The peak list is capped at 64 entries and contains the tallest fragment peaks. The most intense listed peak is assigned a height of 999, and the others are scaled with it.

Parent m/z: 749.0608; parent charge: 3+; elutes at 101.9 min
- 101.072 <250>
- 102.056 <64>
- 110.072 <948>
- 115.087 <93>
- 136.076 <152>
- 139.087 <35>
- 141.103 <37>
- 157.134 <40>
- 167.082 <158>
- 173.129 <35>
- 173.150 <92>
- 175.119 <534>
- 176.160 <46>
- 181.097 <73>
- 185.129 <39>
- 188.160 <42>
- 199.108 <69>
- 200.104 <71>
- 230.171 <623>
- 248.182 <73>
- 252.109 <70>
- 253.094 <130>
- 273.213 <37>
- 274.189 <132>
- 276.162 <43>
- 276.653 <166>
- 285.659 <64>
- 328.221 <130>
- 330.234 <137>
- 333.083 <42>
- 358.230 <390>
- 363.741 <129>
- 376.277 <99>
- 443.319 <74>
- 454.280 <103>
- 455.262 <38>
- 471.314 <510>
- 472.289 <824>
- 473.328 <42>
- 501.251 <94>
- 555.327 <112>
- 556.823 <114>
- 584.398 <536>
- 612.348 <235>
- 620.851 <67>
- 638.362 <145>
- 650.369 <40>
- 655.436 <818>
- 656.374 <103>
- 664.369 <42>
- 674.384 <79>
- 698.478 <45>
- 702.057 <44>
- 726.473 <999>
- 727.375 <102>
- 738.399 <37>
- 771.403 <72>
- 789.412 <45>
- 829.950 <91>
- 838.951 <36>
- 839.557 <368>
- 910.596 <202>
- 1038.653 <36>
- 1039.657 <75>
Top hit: [TMT6plex]-QLLAALAQS[Phospho]NHDTTPTVR (0.55); [TMT6plex]-QLLAALAQSNHDTT[Phospho]PTVR (0.40)
Too few site-determining ions to place the modification firmly.
Source protein: Pannexin-2 (Panx2, Q6IMP4)
Position in protein: 382-399
Protein's organism: Mus musculus
Measured neutral mass: 2244.161 Da
Matched peaks for the leading candidate:
mz,ion
726.473,b5
110.072,Imm-H
472.289,y4
655.436,b4
230.171,intact tag
584.398,b3
175.119,y1
471.314,b2
358.230,b1
839.557,b6
101.072,Imm-Q
910.596,b7
330.234,a1
274.189,y2
253.094,int HD
555.327,y5-H2O
656.374,y6-H2O
454.280,y4-H2O
674.384,y6
443.319,a2
181.097,int TP-H2O
771.403,y7-H2O
200.104,int AQ
252.109,int NH
199.108,int TP
789.412,y7
698.478,a5
157.134,int LA-CO
185.129,int LA
455.262,y4-NH3
1038.653,b8

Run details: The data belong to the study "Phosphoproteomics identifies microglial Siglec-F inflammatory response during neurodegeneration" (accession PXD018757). The sample material stems from Mus musculus. The sample: method: TMT labelled, phosphopeptide enrichment, LC-MS/MS. The digest was prepared with trypsin. Peptides were fragmented with HCD.